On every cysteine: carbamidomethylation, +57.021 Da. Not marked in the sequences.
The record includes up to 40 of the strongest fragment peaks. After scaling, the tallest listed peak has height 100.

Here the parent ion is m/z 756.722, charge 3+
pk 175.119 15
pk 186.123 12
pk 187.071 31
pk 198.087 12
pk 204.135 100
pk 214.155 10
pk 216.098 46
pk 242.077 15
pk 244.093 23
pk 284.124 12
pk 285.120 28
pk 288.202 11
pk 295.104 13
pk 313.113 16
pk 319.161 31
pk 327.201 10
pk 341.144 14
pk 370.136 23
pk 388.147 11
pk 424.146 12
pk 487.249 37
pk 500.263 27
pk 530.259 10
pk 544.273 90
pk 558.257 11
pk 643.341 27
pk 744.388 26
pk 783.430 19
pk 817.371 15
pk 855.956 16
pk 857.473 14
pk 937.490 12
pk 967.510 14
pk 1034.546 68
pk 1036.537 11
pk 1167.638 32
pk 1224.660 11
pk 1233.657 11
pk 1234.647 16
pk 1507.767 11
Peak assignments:
y2 +GK: 204.135
y3 +D: 319.161
y5 +PA: 487.249
y6 +G: 544.273
y7 +V: 643.341
y8 +T: 744.388
y9 +I: 857.473
y17²⁺: 855.956
b2 +AN(+0.98): 187.071
b3 +G: 244.093
b6 +SQV: 558.257
y2-H2O: 186.123
b4-H2O: 313.113
a3: 216.098
a6: 530.259
PAD internal: 284.124
GPAD internal: 341.144
N(+0.98)GSQ internal: 388.147
Candidates:
1) AN(+0.98)GSQVTVGVRPEDITVGPADGK - 90%
Modified residues: deamidation on N2
Molecular formula: C95H158N28O36
Calculated monoisotopic mass: 2267.1394 Da
Bond coverage: 10 of 22
Residues whose order the peaks leave open: A1-N2, S4-V6, T7-D14, P19-A20, G22-K23

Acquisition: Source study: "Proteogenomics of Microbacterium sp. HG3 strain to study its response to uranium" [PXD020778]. The sample originates from Microbacterium sp. The sample: strain: HG3. Digestion protease: trypsin. The experiment used Q Exactive HF as its mass spectrometer.